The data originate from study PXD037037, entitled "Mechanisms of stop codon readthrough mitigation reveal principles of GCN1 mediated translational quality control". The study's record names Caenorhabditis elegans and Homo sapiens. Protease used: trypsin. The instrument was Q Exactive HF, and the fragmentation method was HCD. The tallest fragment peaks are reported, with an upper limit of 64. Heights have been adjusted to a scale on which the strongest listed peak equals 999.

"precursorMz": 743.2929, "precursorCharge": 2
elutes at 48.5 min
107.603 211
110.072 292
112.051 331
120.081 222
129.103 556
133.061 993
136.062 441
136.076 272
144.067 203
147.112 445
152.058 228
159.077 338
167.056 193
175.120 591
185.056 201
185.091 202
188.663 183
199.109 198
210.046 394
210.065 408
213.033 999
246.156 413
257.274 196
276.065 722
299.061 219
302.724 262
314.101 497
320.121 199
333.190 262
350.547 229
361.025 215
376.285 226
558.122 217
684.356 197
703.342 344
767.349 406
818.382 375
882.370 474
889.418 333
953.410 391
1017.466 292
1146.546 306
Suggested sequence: DC[Carbamidomethyl]EQADTWM[Oxidation]SAR, 99%
Modifications: carbamidomethylation on C2 and oxidation on M9 | Share of listed intensity explained: 27% | Bonds covered: 7 of 11 | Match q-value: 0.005 | Protein: Spectrin alpha chain (spc-1, Q21408) | Measured neutral mass: 1484.571 Da | Order not fixed by the main ion series: D1-C2, E3-Q4, T7-M9
Explained peaks:
m/z 175.12: y1+
m/z 246.16: y2+
m/z 276.07: b2+
m/z 333.19: y3+
m/z 767.35: y6+
m/z 818.38: y7-CH4SO+
m/z 882.37: y7+
m/z 889.42: y8-CH4SO+
m/z 953.41: y8+